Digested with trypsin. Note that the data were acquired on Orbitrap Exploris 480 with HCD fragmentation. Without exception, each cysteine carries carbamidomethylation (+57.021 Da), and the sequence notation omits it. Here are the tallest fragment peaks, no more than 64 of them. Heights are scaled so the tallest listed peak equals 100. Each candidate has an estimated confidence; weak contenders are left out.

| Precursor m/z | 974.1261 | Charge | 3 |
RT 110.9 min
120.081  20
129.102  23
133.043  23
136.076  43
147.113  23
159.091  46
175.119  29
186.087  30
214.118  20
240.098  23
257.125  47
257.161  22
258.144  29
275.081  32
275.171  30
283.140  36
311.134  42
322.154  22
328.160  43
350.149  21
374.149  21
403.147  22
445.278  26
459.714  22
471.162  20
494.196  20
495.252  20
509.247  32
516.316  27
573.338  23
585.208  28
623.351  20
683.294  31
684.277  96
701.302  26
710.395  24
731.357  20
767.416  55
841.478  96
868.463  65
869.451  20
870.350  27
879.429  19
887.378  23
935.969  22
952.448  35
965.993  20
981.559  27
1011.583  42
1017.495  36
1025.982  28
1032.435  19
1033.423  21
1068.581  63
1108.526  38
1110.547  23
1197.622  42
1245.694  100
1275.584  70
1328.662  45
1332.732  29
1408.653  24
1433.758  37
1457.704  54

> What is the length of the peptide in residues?
Residue count: 26.

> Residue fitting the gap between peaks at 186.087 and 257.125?
Taking the difference yields 71.038, in agreement with alanine (A), residue mass 71.037.

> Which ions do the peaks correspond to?
147.11 y_1
275.17 y_2
445.28 y_4
573.34 y_5
710.40 y_6
767.42 y_7
868.46 y_8
981.56 y_9
1068.58 y_10
1197.62 y_11
1328.66 y_12
1457.70 y_13
879.43 y_16++
935.97 y_17++
1017.50 y_18++
1110.55 y_19++
186.09 b_2
257.13 b_3
328.16 b_4
701.30 b_7
887.38 b_8
129.10 y_1-H2O
257.16 y_2-H2O
258.14 y_2-NH3
240.10 b_3-NH3
311.13 b_4-NH3
471.16 b_5-NH3
585.21 b_6-NH3
683.29 b_7-H2O
684.28 b_7-NH3
870.35 b_8-NH3
1032.44 b_9-H2O
1033.42 b_9-NH3
214.12 internal NV
275.08 internal CN
322.15 internal WY-CO
350.15 internal WY
374.15 internal CNV
133.04 immonium C(cam)
136.08 immonium Y
159.09 immonium W

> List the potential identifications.
QGAACNVWYLNSVEMESLTGHQAVQK
Confidence: almost certain, 99%
Probable second peptide in the scan: GTEDITSPHGIPLDLLDR, 2+, precursor 975.00. Ions: y_1 175.12, b_4 403.15, y_4 516.32, y_7 841.48, y_9 1011.58, b_11 1108.53, y_11 1245.69, y_12 1332.73